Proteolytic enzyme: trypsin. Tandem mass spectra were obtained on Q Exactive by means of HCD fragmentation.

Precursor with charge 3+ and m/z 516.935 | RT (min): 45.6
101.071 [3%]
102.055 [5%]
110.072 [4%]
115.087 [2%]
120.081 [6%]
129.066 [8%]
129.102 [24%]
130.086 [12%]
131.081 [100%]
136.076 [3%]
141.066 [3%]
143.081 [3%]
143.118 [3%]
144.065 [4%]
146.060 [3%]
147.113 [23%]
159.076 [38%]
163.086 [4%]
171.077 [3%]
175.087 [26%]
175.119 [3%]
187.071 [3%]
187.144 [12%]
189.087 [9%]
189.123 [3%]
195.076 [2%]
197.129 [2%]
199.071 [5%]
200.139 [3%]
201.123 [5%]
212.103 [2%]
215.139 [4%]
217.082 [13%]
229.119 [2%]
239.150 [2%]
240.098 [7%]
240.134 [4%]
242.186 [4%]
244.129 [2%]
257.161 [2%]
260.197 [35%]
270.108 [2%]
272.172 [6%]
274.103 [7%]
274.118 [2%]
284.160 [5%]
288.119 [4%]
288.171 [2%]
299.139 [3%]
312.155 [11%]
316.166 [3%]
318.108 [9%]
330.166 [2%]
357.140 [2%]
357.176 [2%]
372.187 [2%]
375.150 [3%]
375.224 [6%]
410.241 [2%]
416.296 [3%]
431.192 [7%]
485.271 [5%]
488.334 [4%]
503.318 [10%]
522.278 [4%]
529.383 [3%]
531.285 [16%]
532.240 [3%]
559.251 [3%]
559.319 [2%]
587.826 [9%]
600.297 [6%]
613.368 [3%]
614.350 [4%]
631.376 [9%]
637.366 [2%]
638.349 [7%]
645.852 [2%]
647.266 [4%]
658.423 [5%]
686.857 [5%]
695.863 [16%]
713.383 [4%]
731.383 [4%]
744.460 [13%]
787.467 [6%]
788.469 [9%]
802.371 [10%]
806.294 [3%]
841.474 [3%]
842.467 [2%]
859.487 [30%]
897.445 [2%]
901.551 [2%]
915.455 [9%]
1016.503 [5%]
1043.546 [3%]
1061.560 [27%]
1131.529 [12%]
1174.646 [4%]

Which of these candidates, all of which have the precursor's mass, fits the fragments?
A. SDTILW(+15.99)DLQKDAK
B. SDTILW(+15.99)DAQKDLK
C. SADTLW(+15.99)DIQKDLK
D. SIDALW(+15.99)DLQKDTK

C fits best. Looking at matched b and y ions, we get 2 for A, 6 for B, 17 for C and 3 for D.

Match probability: 90%
Ions assigned: 101.071 is Imm-Q, 129.102 is y(1)-H2O, 130.086 is y(1)-NH3, 131.081 is a(2), 141.066 is b(2)-H2O, 147.113 is y(1), 159.076 is b(2), 187.071 is int AD, 187.144 is int TL-CO, 189.087 is int DT-CO, 197.129 is int TL-H2O, 199.071 is int DT-H2O, 201.123 is int DI-CO, 215.139 is int TL, 217.082 is int DT, 229.119 is int DI, 242.186 is y(2)-H2O, 244.129 is int KD, 257.161 is int QK, 260.197 is y(2), 270.108 is int ADT-H2O, 274.103 is b(3), 288.119 is int ADT, 288.171 is int LW(+15.99)-CO, 312.155 is int DTL-H2O, 316.166 is int LW(+15.99), 318.108 is int W(+15.99)D, 330.166 is int DTL, 357.140 is b(4)-H2O, 357.176 is int DIQ, 372.187 is int QKD, 375.150 is b(4), 375.224 is y(3), 431.192 is int LW(+15.99)D, 485.271 is int DIQK, 503.318 is y(4), 522.278 is y(8)-H2O(2+), 531.285 is y(8)(2+), 532.240 is int DTLW(+15.99), 559.251 is int W(+15.99)DIQ, 587.826 is y(9)(2+), 613.368 is y(5)-H2O, 614.350 is y(5)-NH3, 631.376 is y(5), 638.349 is y(10)(2+), 686.857 is y(11)-H2O(2+), 695.863 is y(11)(2+), 731.383 is y(12)(2+), 744.460 is y(6), 841.474 is y(7)-H2O, 842.467 is y(7)-NH3, 859.487 is y(7), 1043.546 is y(8)-H2O, 1061.560 is y(8), 1174.646 is y(9)